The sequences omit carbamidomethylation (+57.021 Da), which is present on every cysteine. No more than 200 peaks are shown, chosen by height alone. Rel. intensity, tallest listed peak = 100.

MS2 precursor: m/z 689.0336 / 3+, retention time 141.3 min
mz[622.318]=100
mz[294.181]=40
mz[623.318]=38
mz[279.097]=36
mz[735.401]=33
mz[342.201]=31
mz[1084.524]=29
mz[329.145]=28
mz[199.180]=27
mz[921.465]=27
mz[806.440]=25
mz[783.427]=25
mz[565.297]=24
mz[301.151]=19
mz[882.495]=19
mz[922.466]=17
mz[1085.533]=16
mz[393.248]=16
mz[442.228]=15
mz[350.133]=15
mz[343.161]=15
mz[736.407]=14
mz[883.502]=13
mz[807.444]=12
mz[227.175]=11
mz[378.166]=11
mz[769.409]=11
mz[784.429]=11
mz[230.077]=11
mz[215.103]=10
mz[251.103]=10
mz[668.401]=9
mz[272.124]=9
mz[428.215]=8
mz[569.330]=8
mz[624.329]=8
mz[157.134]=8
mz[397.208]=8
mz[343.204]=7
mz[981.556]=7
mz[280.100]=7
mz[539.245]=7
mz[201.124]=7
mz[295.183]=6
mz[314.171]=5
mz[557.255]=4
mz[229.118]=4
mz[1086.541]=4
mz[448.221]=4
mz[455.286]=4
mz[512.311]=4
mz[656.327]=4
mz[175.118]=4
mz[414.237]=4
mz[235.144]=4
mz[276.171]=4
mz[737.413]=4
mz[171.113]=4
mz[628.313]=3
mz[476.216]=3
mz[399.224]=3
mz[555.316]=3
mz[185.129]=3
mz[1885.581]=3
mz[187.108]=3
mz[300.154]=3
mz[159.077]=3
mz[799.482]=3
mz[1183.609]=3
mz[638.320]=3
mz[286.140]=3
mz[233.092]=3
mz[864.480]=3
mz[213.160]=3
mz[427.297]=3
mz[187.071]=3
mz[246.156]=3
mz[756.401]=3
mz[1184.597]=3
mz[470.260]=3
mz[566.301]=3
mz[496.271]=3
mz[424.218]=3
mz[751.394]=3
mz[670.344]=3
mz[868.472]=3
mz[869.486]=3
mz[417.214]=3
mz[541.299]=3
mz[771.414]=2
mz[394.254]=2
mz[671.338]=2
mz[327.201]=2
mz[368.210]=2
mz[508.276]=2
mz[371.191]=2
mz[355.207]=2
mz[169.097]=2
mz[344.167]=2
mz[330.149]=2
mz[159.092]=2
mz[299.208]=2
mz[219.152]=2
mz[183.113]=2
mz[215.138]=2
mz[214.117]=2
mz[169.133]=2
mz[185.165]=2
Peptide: LLDLGGVDVVYDAIGGDVFK (0.99)
Calculated monoisotopic mass: 2064.0779 Da | Precursor error: +0.5 ppm | Cleavages seen: 17 of 19 | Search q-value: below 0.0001 | Organism: Ruegeria pomeroyi | Measured neutral mass: 2064.079 Da
Annotation: 294.18 is y2; 393.25 is y3; 508.28 is y4; 565.30 is y5; 622.32 is y6; 735.40 is y7; 368.21 is y7++; 806.44 is y8; 921.47 is y9; 1084.52 is y10; 1183.61 is y11; 227.18 is b2; 342.20 is b3; 455.29 is b4; 512.31 is b5; 569.33 is b6; 668.40 is b7; 783.43 is b8; 882.50 is b9; 981.56 is b10; 276.17 is y2-H2O; 864.48 is b9-H2O; 199.18 is a2; 157.13 is AI-CO internal; 159.08 is DA-CO internal; 171.11 is LG internal; 185.13 is AI internal; 187.07 is DA internal; 187.11 is VD-CO internal; 201.12 is LD-CO internal; 214.12 is GGV internal; 215.10 is VD internal; 229.12 is LD internal; 230.08 is GGD internal; 251.10 is YD-CO internal; 272.12 is GVD internal; 279.10 is YD internal; 286.14 is DLG internal; 300.15 is DAI internal; 314.17 is VDV internal; 327.20 is LGGV internal; 329.15 is GGVD internal; 343.16 is DLGG internal; 350.13 is YDA internal; 371.19 is GVDV internal; 378.17 is VYD internal; 399.22 is LDLG internal; 280.10 is YD internal iso1; 295.18 is y2 iso1; 330.15 is GGVD internal iso1; 343.20 is b3 iso1; 344.17 is DLGG internal iso1; 394.25 is y3 iso1; 566.30 is y5 iso1; 623.32 is y6 iso1; 736.41 is y7 iso1; 737.41 is y7 iso2; 784.43 is b8 iso1; 807.44 is y8 iso1; 883.50 is b9 iso1; 922.47 is y9 iso1; 1085.53 is y10 iso1; 1086.54 is y10 iso2

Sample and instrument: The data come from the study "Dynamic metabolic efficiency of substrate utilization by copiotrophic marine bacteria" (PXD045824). The study's record names Alteromonas macleodii and Ruegeria pomeroyi DSS-3. Protein digestion was performed with trypsin. What were the spectra measured on? Orbitrap Fusion.